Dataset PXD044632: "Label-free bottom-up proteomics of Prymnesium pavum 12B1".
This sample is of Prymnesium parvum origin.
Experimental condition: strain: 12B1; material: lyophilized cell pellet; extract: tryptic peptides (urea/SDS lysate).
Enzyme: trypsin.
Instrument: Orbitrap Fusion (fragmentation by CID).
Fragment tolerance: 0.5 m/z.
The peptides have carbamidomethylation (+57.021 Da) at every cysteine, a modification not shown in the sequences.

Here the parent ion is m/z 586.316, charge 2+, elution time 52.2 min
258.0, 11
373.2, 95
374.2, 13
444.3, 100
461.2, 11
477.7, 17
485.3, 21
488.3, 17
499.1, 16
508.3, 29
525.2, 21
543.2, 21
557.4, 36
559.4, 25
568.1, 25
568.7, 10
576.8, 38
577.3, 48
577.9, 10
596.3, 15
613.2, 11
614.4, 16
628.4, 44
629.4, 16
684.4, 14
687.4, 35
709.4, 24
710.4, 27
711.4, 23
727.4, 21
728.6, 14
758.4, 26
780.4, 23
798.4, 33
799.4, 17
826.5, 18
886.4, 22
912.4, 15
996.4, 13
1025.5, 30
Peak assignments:
ion	m/z
y3	373.2
y3 M+1	374.2
b5	485.3
y4	488.3
y9++	508.3
y5	559.4
prec-H2O++	577.3
b6-NH3	596.3
b6	613.2
b7	684.4
y6	687.4
y7	758.4
y8	886.4
b9	912.4
b10	1025.5
Candidate sequences: {"GVEQAQADLIK": "99%"}
Mods: none; Calculated mass: 1170.6245 Da; Intensity explained: 41%; Bond coverage: 9 of 10; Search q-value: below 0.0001; Protein match: Uncharacterized protein (AB1Y20_006898, A0AB34IZP8); Location: 384-394; Residues the ladder does not order: G1-V2